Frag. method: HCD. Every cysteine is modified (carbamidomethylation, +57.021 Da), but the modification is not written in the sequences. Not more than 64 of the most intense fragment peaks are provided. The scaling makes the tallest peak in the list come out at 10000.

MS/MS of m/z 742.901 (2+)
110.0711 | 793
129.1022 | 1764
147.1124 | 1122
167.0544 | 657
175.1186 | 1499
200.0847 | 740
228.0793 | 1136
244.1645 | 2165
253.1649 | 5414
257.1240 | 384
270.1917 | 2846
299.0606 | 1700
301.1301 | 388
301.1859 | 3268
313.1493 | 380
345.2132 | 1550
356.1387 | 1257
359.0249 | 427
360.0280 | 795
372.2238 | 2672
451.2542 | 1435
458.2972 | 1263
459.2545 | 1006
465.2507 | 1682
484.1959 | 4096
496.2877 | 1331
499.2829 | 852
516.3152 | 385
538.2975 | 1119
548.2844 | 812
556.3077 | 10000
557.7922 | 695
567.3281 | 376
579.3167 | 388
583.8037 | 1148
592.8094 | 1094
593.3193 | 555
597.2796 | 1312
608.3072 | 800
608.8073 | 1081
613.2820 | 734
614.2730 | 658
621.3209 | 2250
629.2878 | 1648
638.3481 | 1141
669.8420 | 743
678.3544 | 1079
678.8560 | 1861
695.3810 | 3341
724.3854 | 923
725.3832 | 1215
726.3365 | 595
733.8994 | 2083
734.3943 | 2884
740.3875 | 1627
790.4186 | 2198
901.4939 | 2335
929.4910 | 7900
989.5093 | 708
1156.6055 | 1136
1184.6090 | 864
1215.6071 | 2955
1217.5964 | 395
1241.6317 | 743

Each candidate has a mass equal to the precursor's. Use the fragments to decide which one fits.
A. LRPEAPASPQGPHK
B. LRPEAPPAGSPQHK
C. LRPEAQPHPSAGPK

C (LRPEAQPHPSAGPK).

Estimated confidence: firm, 99%
Assigned peaks: 147.1124 y1 | 244.1645 y2 | 301.1859 y3 | 372.2238 y4 | 459.2545 y5 | 556.3077 y6 | 790.4186 y8 | 989.5093 y10 | 1215.6071 y12 | 608.3072 y12^2+ | 270.1917 b2 | 496.2877 b4 | 567.3281 b5 | 695.3810 b6 | 929.4910 b8 | 465.2507 b8^2+ | 1184.6090 b11 | 592.8094 b11^2+ | 1241.6317 b12 | 621.3209 b12^2+ | 669.8420 b13^2+ | 129.1022 y1-18 | 538.2975 y6-18 | 253.1649 b2-17 | 678.3544 b6-17 | 548.2844 b10-18^2+ | 583.8037 b11-18^2+ | 901.4939 a8 | 733.8994 precursor-18^2+ | 313.1493 internal PSAG | 110.0711 immonium H | 608.8073 y12^2+ iso1 | 734.3943 precursor-18^2+ iso1